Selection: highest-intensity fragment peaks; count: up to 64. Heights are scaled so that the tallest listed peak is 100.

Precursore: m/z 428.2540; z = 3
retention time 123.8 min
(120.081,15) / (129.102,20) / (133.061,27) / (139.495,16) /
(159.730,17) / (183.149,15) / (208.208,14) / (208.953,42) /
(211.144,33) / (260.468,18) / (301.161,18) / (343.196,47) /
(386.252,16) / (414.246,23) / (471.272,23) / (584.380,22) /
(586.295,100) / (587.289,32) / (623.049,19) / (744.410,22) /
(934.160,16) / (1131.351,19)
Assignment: RSGLGDILKPLN
Chance of being right: 99%
Other contenders: none
Theoretical neutral mass: 1281.7405 Da; Intensity explained: 56%; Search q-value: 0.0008; Taxon: Physcomitrium patens; Observed mass: 1281.740 Da; Termini: one end was not made by the enzyme; Order taken from the database: R1-G3, L8-K9, P10-L11
Peak assignments: 133.061 -> y1+, 183.149 -> internal PL-CO, 211.144 -> internal PL, 301.161 -> b3+, 343.196 -> y3+, 386.252 -> a4+, 414.246 -> b4+, 471.272 -> b5+, 584.380 -> y5+, 586.295 -> b6+

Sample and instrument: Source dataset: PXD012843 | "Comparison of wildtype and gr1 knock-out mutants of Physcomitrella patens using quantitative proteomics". Taxonomy: Physcomitrium patens. Peptides were produced with trypsin as the protease. Mass spectrometer: Q Exactive. Fragmentation method: HCD.